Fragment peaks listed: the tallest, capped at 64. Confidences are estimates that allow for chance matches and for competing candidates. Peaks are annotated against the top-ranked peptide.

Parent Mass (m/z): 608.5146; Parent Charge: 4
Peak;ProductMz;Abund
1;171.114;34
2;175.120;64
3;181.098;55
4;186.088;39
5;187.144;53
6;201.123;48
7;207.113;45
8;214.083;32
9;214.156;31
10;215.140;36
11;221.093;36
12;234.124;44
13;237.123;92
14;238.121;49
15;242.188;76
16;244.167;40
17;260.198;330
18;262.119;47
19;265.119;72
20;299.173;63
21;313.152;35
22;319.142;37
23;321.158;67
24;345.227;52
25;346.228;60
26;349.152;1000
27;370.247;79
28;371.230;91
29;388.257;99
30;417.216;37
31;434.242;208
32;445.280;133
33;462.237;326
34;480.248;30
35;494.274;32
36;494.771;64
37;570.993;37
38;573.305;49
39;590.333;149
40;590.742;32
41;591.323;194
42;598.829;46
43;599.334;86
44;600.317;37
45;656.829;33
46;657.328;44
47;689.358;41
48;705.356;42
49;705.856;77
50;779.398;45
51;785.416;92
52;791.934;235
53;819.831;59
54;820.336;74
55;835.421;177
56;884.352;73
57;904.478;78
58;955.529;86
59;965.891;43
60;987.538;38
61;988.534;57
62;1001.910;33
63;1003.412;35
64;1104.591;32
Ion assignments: 321.16: y2 +C[Propionamide]K | 819.83: y12(2+) | 884.35: y13(2+) +E | 965.89: y14(2+) +Y | 214.08: b3-H2O | 313.15: b4-H2O | 820.34: y12(2+) iso1
Top candidate: GSSVVAYEGQSWHDYC[Carbamidomethyl]FHC[Propionamide]K 35%
Measured neutral mass: 2430.029 Da

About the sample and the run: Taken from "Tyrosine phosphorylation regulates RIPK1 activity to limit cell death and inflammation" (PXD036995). The biological source of the sample is Homo sapiens. Sample details: strain: HEK293T; material: cells; genotype: overexpression of Flag-tagged human RIPK1; treatment: anti-Flag pull-down of Flag-RIPK1; extract: anti-Flag immunoprecipitate, in-gel tryptic digest. Digest: trypsin. Fragmentation by HCD; spectra measured on Orbitrap Fusion.